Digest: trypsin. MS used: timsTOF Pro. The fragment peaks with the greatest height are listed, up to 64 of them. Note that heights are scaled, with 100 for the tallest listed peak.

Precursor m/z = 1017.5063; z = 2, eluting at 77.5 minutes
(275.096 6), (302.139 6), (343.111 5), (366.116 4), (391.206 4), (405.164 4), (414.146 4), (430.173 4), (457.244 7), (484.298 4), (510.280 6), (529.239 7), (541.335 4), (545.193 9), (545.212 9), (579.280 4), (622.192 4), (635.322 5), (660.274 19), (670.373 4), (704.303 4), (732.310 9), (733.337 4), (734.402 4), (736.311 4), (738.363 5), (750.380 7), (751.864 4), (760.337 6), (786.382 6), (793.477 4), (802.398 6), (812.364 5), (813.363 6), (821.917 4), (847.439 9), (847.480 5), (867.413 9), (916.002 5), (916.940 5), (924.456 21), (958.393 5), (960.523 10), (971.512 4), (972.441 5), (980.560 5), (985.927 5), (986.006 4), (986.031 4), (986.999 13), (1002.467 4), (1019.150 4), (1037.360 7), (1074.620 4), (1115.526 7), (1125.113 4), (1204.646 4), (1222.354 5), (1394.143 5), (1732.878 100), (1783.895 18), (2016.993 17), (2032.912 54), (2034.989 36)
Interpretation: SVDPNM[Oxidation]AVMLLNYLYFK
Chance of being right: 90%
PTMs: oxidation on M6 | Formula: C94H144N20O26S2 | Precursor error: -1.1 ppm | Share of listed intensity explained: 32% | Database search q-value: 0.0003 | Precursor neutral mass: 2032.998 Da | Residues whose order the peaks leave open: S1-V2, P4-M6, A7-V8, M9-L10, N12-L14, Y15-K17
Fragment ions: b3 at 302.14 | internal PNM[Oxidation]A at 430.17 | y3 at 457.24 | b6 at 660.27 | b8-H2O at 812.36 | y6 at 847.44 | y15++ at 924.46 | y7 at 960.52 | y9 at 1204.65 | y14 at 1732.88